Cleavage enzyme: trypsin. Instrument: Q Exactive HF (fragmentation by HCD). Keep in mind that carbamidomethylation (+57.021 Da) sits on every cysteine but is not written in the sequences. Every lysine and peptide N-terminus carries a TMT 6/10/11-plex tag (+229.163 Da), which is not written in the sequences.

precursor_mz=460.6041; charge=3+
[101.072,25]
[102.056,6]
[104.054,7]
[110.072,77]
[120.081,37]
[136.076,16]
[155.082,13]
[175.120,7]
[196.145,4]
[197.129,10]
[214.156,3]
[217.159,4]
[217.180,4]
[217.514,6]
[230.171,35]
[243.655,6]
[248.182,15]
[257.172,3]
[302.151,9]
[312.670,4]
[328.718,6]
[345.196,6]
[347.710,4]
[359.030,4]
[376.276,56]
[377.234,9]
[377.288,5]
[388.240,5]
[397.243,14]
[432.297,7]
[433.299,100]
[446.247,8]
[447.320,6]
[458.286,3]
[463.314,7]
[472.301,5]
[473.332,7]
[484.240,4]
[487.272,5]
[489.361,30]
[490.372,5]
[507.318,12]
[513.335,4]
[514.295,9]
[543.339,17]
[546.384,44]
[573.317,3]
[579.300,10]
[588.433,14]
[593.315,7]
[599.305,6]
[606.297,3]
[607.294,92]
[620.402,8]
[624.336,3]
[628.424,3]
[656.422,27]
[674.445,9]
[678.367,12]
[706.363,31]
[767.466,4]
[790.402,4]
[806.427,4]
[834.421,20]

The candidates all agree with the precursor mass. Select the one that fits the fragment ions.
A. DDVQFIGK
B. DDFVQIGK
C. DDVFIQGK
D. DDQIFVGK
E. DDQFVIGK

B, sequence DDFVQIGK. Looking at matched b and y ions, we get 5 for A, 8 for B, 5 for C, 3 for D and 5 for E.

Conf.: 0.98
Matched peaks: immonium Q at 101.072; immonium F at 120.081; whole tag at 230.171; b1 at 345.196; y1 at 376.276; y2 at 433.299; y3 at 546.384; a3 at 579.300; b3 at 607.294; y4 at 674.445; a4 at 678.367; b4 at 706.363; a5 at 806.427; b5 at 834.421